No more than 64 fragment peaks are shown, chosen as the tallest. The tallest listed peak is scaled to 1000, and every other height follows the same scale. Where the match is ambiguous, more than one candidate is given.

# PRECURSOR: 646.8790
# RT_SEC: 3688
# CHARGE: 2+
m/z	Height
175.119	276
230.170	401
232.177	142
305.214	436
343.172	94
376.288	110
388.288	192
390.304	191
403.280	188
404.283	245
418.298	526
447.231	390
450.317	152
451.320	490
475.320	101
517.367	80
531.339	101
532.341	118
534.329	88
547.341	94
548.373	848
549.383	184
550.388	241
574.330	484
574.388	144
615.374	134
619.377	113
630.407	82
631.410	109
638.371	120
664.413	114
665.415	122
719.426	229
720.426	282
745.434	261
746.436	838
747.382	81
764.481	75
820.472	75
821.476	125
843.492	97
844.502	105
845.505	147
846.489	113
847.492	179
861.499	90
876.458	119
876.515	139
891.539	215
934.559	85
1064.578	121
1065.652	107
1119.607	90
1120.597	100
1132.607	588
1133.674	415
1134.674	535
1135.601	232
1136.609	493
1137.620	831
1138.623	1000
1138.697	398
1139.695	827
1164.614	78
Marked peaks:
175.119	y1 +R
574.330	y5
418.298	b1 +[+304.2071]-L
517.367	b2 +V
719.426	b4 +SD
820.472	b5 +T
343.172	y3-NH3
390.304	a1
638.371	precursor-NH3^2
305.214	tag ion
Assignment: [+304.2071]-LVSDTIGQR (strong)
Modified residues: a TMTpro tag on the N-terminus; Chemical formula: C49[13C]7H98N14[15N]2O18; Precursor mass error: +1.1 ppm; Share of listed intensity explained: 16%; Cleavages seen: 5 of 8; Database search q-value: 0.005; Source protein: Microtubule-actin cross-linking factor 1, isoforms 6/7 (MACF1, O94854); Protein positions: 1781-1789

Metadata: The origin of the sample is Homo sapiens. Recorded for this sample: strain: GSC456; material: glioblastoma stem cells; health: glioblastoma; fraction: 04. Digest: trypsin. The peptide ions were fragmented by HCD; the mass spectrometer was Orbitrap Fusion Lumos.